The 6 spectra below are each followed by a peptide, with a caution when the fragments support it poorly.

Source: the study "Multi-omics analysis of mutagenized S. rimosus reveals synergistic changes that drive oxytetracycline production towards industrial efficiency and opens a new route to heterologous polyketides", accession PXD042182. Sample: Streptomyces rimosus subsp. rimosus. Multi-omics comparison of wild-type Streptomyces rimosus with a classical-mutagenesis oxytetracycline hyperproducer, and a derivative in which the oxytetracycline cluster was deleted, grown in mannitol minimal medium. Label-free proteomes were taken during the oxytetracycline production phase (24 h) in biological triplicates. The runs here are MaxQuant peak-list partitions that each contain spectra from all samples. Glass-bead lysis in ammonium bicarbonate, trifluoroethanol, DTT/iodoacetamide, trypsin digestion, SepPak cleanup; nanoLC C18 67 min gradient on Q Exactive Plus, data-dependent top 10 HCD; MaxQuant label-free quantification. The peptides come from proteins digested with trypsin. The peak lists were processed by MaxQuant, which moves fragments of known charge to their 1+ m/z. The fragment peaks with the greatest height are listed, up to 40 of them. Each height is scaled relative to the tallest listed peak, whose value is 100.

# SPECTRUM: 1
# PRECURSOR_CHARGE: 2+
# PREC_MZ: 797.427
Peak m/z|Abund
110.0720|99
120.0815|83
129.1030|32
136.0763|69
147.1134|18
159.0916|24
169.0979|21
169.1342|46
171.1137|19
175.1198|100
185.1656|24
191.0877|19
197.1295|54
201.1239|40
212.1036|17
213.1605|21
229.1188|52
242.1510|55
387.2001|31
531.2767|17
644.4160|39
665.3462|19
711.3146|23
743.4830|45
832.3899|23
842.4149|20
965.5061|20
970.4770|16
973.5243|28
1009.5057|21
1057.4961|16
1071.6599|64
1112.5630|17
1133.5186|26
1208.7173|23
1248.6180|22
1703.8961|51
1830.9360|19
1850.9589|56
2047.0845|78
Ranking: unidentified

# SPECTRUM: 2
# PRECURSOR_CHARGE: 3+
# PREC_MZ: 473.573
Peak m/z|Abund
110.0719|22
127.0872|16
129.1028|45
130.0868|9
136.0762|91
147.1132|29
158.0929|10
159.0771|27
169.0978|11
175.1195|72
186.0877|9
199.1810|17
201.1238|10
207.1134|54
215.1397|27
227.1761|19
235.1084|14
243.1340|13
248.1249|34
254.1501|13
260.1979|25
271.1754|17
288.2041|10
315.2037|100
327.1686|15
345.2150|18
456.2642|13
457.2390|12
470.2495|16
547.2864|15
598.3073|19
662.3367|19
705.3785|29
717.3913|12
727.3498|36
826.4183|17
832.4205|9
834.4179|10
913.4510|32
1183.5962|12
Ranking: no peptide assigned

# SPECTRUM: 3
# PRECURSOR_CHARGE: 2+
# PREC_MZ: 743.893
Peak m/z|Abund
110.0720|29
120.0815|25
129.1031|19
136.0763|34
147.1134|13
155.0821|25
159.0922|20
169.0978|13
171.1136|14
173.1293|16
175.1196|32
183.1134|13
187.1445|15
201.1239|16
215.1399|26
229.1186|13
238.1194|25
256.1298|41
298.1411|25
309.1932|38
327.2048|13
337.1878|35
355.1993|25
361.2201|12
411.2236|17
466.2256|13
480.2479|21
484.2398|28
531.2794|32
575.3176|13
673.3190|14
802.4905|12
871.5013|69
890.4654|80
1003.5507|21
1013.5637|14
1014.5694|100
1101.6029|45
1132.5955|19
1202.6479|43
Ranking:
1) KPEEAC(+57.02)VVVRGSR | 55%
What each peak is:
| m/z | ion |
|---|---|
| 175.1196 | y(1) |
| 327.2048 | a(3) |
| 337.1878 | b(3)-H2O |
| 355.1993 | b(3) |
| 484.2398 | b(4) |
| 1003.5507 | y(9) |
| 1132.5955 | y(10) |

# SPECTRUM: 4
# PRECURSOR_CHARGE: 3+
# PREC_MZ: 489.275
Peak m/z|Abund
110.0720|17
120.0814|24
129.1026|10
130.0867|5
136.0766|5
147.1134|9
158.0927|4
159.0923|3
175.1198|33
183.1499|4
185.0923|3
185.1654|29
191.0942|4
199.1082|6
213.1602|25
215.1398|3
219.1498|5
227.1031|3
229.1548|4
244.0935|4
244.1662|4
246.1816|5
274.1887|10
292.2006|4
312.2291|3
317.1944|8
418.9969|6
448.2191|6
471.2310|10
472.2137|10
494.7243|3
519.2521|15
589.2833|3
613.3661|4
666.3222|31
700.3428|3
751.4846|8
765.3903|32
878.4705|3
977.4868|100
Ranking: no peptide assigned

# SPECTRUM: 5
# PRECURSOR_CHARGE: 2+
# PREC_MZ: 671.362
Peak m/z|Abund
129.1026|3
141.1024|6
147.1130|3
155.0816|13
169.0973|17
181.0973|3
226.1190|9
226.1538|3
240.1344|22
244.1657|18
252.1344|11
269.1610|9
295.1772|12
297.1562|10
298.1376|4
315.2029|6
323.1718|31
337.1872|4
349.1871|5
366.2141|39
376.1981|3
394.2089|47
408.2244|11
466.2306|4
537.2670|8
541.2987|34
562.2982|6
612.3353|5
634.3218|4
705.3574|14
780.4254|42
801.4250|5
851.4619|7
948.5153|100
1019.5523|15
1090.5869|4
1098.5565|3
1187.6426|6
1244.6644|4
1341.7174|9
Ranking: no reliable match

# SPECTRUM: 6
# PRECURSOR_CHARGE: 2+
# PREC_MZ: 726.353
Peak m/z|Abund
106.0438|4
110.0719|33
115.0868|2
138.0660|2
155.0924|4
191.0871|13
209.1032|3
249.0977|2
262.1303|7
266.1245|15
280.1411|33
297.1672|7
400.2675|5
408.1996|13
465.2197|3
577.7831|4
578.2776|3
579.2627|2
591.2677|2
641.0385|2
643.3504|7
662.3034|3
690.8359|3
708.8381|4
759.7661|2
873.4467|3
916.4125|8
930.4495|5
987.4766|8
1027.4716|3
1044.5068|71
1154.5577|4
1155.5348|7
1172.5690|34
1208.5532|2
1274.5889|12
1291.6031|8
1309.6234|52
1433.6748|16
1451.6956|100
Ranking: no confident match